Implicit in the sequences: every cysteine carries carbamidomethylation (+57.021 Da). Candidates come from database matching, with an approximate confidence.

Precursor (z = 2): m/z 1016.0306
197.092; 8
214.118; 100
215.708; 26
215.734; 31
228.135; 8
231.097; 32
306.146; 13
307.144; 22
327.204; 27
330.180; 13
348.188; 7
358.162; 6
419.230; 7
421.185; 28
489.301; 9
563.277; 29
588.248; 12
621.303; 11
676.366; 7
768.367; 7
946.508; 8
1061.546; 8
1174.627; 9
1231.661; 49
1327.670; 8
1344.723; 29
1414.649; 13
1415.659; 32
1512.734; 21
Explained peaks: 489.301 -> y5, 946.508 -> y10, 1061.546 -> y11 +D, 1174.627 -> y12 +L, 1231.661 -> y13 +G, 1344.723 -> y14 +I, 231.097 -> b2 +TE, 588.248 -> b5 +IED, 358.162 -> int IED
Peptide matches:
  TEIEDVIGLDASEAVLASAK (confidence 90%)
Elemental formula: C87H147N21O34; Theoretical neutral mass: 2030.0419 Da; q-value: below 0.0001; From protein: Elongation factor 4 (lepA, Q8DTF3); Position in protein: 154-173; Species: Streptococcus mutans; Observed mass: 2030.047 Da; Order not fixed by the main ion series: T1-E2, I3-D5, A11-V15, L16-K20

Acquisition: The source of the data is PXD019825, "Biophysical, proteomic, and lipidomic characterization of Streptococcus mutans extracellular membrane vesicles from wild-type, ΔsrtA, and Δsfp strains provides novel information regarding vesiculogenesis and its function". The specimen is from Streptococcus mutans serotype C. Recorded for this sample: material: cytoplasmic membrane; medium: Terleckyj defined medium; genotype: sfp deletion. The enzyme used for digestion was trypsin. Note that the instrument was Q Exactive HF.